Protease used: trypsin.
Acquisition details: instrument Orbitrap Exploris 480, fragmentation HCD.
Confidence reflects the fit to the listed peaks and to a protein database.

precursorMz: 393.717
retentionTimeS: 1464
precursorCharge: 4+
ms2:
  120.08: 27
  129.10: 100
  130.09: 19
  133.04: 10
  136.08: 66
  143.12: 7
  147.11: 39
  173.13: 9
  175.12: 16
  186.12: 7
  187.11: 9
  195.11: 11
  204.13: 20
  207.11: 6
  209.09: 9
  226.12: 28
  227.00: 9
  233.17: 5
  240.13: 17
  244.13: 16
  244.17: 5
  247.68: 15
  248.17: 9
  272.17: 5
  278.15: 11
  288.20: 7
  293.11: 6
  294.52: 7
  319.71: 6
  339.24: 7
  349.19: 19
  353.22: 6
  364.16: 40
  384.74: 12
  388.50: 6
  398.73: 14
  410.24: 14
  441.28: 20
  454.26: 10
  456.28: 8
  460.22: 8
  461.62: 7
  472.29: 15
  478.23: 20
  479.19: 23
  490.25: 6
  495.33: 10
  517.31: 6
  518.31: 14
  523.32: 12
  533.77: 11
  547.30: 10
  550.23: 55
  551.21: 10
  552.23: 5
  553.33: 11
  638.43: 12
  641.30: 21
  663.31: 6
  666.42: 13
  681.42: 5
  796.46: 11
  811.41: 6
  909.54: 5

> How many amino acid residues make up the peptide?
Peptide length = 14 residues.

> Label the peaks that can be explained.
y1-H2O: 129.10
y5: 550.23
y3: 364.16
y1: 147.11
b2-H2O: 226.12
y4: 479.19
y2: 204.13
b6²⁺: 349.19
y1-NH3: 130.09
b2: 244.13
b7²⁺: 398.73
int(PLKDVI): 666.42
int(PLKDV): 553.33
b7: 796.46
imm(C(cam)): 133.04
b4: 454.26
y2-NH3: 187.11
int(LKDV): 456.28
int(KPL): 339.24
y2-H2O: 186.12
y6: 663.31
b8: 909.54

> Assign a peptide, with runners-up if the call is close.
DKPLKDVIIADC(cam)GK, probability 99%

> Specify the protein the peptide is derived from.
Peptidyl-prolyl cis-trans isomerase B (PPIB, P23284), residues 191 to 204.

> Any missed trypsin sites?
1 found, after K5.

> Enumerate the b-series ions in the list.
b2, b4, b6, b7 and b8.